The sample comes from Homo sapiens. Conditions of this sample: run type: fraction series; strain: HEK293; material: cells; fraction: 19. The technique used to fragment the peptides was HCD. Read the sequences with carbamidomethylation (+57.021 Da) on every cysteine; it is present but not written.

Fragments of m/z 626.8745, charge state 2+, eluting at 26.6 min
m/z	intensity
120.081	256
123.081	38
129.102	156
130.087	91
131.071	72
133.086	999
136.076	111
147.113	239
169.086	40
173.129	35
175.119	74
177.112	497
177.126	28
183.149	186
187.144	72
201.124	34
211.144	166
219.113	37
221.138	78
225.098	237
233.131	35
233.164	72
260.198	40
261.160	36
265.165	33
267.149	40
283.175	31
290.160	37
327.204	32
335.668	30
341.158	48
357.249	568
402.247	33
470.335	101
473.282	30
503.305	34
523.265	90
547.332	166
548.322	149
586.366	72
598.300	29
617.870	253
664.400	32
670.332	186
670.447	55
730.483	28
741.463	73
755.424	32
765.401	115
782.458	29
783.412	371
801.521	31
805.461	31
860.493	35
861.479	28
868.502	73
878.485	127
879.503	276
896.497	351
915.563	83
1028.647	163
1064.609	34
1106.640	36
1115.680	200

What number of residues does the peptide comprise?
11 amino acid residues.

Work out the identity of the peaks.
147.113 [y(1)]; 260.198 [y(2)]; 357.249 [y(3)]; 470.335 [y(4)]; 730.483 [y(6)]; 801.521 [y(7)]; 915.563 [y(8)]; 1028.647 [y(9)]; 1115.680 [y(10)]; 225.098 [b(2)]; 523.265 [b(5)]; 670.332 [b(6)]; 335.668 [b(6)^2+]; 783.412 [b(7)]; 896.497 [b(8)]; 1106.640 [b(10)]; 129.102 [y(1)-H2O]; 130.087 [y(1)-NH3]; 765.401 [b(7)-H2O]; 878.485 [b(8)-H2O]; 868.502 [a(8)]; 617.870 [precursor-H2O^2+]; 173.129 [internal SL-CO]; 183.149 [internal LP-CO]; 201.124 [internal SL]; 211.144 [internal LP]; 219.113 [internal AF]; 233.164 [internal FL-CO]; 261.160 [internal FL]; 120.081 [F immonium]

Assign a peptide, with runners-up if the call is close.
HSLNAFLLPIK 0.99

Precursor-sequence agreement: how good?
The expected m/z is 626.8742, making the error +0.4 ppm.

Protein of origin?
GMP synthase [glutamine-hydrolyzing] (GMPS, P49915), residues 505 to 515.